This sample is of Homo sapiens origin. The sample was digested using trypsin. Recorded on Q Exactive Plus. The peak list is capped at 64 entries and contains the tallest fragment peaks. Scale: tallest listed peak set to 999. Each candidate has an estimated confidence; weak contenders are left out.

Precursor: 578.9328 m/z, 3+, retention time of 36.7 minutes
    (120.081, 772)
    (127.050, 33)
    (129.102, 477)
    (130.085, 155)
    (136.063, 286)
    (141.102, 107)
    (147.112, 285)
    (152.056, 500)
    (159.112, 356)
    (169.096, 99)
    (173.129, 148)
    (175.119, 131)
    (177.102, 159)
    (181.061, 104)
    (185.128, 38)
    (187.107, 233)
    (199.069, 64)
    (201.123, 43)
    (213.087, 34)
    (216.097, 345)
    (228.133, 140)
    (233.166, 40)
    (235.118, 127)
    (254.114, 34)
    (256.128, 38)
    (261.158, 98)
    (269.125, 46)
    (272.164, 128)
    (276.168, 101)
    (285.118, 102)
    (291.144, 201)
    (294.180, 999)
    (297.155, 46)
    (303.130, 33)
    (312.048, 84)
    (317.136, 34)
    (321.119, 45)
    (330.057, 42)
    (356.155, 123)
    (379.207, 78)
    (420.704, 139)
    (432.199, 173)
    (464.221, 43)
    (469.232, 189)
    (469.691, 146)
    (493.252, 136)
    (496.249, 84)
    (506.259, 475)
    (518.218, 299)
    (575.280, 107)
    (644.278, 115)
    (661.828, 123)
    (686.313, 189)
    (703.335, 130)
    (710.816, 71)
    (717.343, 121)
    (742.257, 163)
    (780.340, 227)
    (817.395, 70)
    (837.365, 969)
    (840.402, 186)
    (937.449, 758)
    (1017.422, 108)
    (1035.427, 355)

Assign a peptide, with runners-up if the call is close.
VSQSALNPHQS(ph)PDFK
Assignment confidence: 99%

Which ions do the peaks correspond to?
  120.08 F immonium
  129.10 y1-H2O
  130.09 y1-NH3
  147.11 y1
  159.11 a2
  169.10 b2-H2O
  185.13 internal AL
  187.11 b2
  213.09 internal PD
  216.10 internal SQ
  228.13 internal LN
  235.12 internal PH
  276.17 y2-H2O
  285.12 internal SQS-H2O
  294.18 y2
  297.16 b3-H2O
  303.13 internal SQS
  420.70 y7-H3PO4²⁺
  469.23 y8-H3PO4²⁺
  469.69 y7²⁺
  506.26 y4
  518.22 y8²⁺
  575.28 y5-H3PO4
  661.83 y12-H3PO4²⁺
  703.34 y6-H3PO4
  710.82 y12²⁺
  742.26 internal PHQS(ph)PD
  840.40 y7-H3PO4
  937.45 y8-H3PO4
  1017.42 y8-H2O
  1035.43 y8

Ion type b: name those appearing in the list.
b2.

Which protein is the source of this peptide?
Mitogen-activated protein kinase kinase kinase 20 (MAP3K20, Q9NYL2), residues 717 to 731.

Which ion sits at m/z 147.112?
m/z 147.112 is identified as y1, representing the last residue (K), charge 1+.